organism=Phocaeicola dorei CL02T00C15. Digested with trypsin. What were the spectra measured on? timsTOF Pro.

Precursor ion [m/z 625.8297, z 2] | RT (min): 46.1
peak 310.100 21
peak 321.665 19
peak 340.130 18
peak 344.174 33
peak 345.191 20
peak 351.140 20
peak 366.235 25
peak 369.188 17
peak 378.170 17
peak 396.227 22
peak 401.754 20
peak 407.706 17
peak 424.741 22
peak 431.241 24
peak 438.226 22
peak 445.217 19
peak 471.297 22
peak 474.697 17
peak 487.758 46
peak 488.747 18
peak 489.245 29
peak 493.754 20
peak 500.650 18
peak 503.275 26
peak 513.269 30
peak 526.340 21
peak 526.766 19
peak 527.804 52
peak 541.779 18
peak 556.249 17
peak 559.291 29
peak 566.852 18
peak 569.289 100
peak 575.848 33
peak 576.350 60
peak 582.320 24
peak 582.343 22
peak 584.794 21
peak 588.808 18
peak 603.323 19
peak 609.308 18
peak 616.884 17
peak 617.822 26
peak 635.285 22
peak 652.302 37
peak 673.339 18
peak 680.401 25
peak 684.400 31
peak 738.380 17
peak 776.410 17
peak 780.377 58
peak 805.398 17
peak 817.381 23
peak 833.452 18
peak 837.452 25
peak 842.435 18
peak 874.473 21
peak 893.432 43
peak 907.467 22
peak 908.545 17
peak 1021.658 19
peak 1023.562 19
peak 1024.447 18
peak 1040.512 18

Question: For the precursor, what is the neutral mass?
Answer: 1249.645 Da, from (m/z − 1.00728) × 2.

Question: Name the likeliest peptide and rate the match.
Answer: LPFLQYAENR (confidence 99%)

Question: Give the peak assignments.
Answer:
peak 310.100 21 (n/a)
peak 321.665 19 (n/a)
peak 340.130 18 (n/a)
peak 344.174 33 (n/a)
peak 345.191 20 (n/a)
peak 351.140 20 (n/a)
peak 366.235 25 (n/a)
peak 369.188 17 (n/a)
peak 378.170 17 (n/a)
peak 396.227 22 (n/a)
peak 401.754 20 (n/a)
peak 407.706 17 (n/a)
peak 424.741 22 (n/a)
peak 431.241 24 (n/a)
peak 438.226 22 (y7-H2O^2+)
peak 445.217 19 (n/a)
peak 471.297 22 (b4)
peak 474.697 17 (n/a)
peak 487.758 46 (n/a)
peak 488.747 18 (n/a)
peak 489.245 29 (y4)
peak 493.754 20 (n/a)
peak 500.650 18 (n/a)
peak 503.275 26 (n/a)
peak 513.269 30 (n/a)
peak 526.340 21 (n/a)
peak 526.766 19 (n/a)
peak 527.804 52 (n/a)
peak 541.779 18 (n/a)
peak 556.249 17 (n/a)
peak 559.291 29 (n/a)
peak 566.852 18 (n/a)
peak 569.289 100 (y9^2+)
peak 575.848 33 (n/a)
peak 576.350 60 (n/a)
peak 582.320 24 (b5-NH3)
peak 582.343 22 (n/a)
peak 584.794 21 (n/a)
peak 588.808 18 (n/a)
peak 603.323 19 (n/a)
peak 609.308 18 (n/a)
peak 616.884 17 (n/a)
peak 617.822 26 (n/a)
peak 635.285 22 (y5-NH3)
peak 652.302 37 (y5)
peak 673.339 18 (n/a)
peak 680.401 25 (n/a)
peak 684.400 31 (n/a)
peak 738.380 17 (n/a)
peak 776.410 17 (n/a)
peak 780.377 58 (y6)
peak 805.398 17 (n/a)
peak 817.381 23 (n/a)
peak 833.452 18 (b7)
peak 837.452 25 (n/a)
peak 842.435 18 (n/a)
peak 874.473 21 (n/a)
peak 893.432 43 (y7)
peak 907.467 22 (n/a)
peak 908.545 17 (n/a)
peak 1021.658 19 (n/a)
peak 1023.562 19 (n/a)
peak 1024.447 18 (n/a)
peak 1040.512 18 (y8)